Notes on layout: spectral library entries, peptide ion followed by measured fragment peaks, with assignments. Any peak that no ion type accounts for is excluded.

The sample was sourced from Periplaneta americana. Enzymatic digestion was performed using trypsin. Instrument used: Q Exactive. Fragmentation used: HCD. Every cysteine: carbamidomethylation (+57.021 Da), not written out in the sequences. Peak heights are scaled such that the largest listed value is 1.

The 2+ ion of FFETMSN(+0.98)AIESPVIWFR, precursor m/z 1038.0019
104.052;0.05 (imm. M)
120.081;0.46 (imm. F)
175.119;0.10 (y1)
267.149;0.67 (a2)
277.120;0.07 (int. FE)
295.145;0.49 (b2)
322.186;0.13 (y2)
360.153;0.08 (int. FET-H2O)
378.167;0.10 (int. FET)
424.187;0.13 (b3)
507.223;0.11 (b4-H2O)
508.266;0.34 (y3)
525.234;0.22 (b4)
621.348;0.10 (y4)
817.472;0.39 (y6)
904.502;0.61 (y7)
1033.554;0.54 (y8)
1146.636;0.66 (y9)
1217.646;0.35 (y10)
1332.699;0.48 (y11)
1419.724;1.00 (y12)
1550.740;0.25 (y13)
Estimated probability: 99%